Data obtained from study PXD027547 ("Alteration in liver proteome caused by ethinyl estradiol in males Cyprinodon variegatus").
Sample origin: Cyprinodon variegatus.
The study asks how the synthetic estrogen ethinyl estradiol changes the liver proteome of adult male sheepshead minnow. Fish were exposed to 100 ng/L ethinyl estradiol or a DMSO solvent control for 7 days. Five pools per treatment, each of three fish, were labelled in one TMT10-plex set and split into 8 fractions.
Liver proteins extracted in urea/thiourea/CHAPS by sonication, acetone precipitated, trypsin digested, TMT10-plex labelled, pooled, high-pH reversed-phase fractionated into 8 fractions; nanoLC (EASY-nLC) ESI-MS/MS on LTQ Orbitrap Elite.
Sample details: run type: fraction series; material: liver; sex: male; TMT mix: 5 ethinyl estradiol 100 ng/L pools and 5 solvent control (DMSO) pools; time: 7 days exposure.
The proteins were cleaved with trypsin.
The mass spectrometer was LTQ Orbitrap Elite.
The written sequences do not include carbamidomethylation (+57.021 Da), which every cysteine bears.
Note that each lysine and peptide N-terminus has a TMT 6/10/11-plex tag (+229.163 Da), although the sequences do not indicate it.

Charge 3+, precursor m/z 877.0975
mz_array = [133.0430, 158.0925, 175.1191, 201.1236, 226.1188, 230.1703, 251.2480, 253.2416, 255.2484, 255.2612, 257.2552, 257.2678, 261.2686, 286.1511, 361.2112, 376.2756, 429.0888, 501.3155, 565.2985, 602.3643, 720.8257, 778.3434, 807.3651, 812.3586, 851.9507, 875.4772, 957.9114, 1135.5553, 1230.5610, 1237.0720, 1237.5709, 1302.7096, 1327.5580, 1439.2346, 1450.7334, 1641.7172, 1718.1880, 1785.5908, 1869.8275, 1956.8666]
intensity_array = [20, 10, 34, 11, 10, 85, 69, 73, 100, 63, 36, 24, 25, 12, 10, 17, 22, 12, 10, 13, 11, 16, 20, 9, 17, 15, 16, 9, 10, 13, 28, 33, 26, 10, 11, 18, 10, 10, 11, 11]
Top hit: MGFCSDREDINSLCLTVVQR
Probability: 0.99
Chemical formula: C106[13C]4H182N31[15N]O36S3
Calculated monoisotopic mass: 2628.2661 Da
Precursor mass error: +1.7 ppm
Share of listed intensity explained: 37%
Backbone bonds with an ion: 12 of 19
Protein match: Hydroxymethylglutaryl-CoA synthase (A0A3Q2EHD3)
Protein positions: 95-114
Organism: Cyprinodon variegatus
Precursor neutral mass: 2628.271 Da
Stretches of unproven order: G2-F3, C4-S5, R7-D9, N11-S12, V17-Q19
Annotation: intact tag at 230.1703 | y1 at 175.1191 | y11 at 1302.7096 | b9 at 1327.5580 | imm C(cam) at 133.0430 | b12 at 1641.7172 | y14++ at 851.9507 | b14++ at 957.9114 | y7 at 875.4772 | y5 at 602.3643 | y4 at 501.3155 | y2-NH3 at 286.1511 | b10++ at 720.8257 | b1 at 361.2112 | b3 at 565.2985 | y1-NH3 at 158.0925 | b5 at 812.3586